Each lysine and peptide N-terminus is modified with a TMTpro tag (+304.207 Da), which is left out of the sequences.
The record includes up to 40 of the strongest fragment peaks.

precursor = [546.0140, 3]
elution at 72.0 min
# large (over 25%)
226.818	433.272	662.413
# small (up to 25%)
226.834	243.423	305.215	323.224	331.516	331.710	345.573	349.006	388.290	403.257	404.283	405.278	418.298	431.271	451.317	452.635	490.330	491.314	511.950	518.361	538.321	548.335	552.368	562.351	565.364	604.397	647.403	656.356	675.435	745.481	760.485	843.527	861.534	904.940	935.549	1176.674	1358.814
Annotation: 305.215 -> cleaved tag | 331.710 -> y3++ | 404.283 -> b1 | 451.317 -> y1 | 491.314 -> b2 | 548.335 -> b3 | 565.364 -> y2 | 647.403 -> b4 | 662.413 -> y3 | 760.485 -> b5 | 843.527 -> b6-H2O | 861.534 -> b6
Proposed peptide: VSGVLTIPNK
Match confidence: 99%
Formula: C62[13C]14H132N14[15N]4O20 | Monoisotopic mass: 1635.0216 Da | Precursor mass error: -0.9 ppm | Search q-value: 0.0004 | Source protein: Lipoprotein (Bd1443, Q6MN20) | Protein positions: 114-123 | Species: Bdellovibrio bacteriovorus | Order taken from the database: none

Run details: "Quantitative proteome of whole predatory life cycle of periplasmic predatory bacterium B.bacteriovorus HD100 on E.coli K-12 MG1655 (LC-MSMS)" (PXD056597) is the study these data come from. Sample origin: Bdellovibrio bacteriovorus HD100. Conditions of this sample: strain: HD100 and K-12 MG1655; material: cell pellet; genotype: wild type; medium: Ca/HEPES buffer. The enzyme used for digestion was trypsin. The mass spectrometer used for acquisition was Orbitrap Fusion Lumos.